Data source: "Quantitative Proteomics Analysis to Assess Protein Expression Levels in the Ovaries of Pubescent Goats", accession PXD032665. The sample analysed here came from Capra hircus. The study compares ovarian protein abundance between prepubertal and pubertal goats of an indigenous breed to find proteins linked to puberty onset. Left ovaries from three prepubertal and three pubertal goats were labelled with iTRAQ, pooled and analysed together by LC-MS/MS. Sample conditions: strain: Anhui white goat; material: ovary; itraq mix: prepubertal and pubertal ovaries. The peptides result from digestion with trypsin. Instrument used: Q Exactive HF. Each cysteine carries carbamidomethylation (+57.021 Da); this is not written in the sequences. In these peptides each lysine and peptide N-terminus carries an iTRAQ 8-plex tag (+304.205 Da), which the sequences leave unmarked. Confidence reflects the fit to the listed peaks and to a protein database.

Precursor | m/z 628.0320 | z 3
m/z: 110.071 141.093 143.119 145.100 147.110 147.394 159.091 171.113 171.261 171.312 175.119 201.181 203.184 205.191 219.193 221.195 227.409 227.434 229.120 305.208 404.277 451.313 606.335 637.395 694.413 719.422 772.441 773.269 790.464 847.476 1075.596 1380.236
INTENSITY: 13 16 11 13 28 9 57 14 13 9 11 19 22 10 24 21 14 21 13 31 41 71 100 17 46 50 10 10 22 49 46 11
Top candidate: VSDLAGLDIGWK
Conf.: very strong
PTMs: only the fixed ones
Elemental formula: C72[13C]14H140N20[15N]2O24
Monoisotopic mass: 1881.0821 Da
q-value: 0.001
Protein match: Peroxisomal bifunctional enzyme (EHHADH, A0A452E3C3)
Protein positions: 521-532
Matched peaks:
451.31: y1
637.40: y2
694.41: y3
404.28: b1
606.34: b3
719.42: b4
790.46: b5
847.48: b6
1075.60: b8
772.44: b5-H2O
159.09: imm W
305.21: whole tag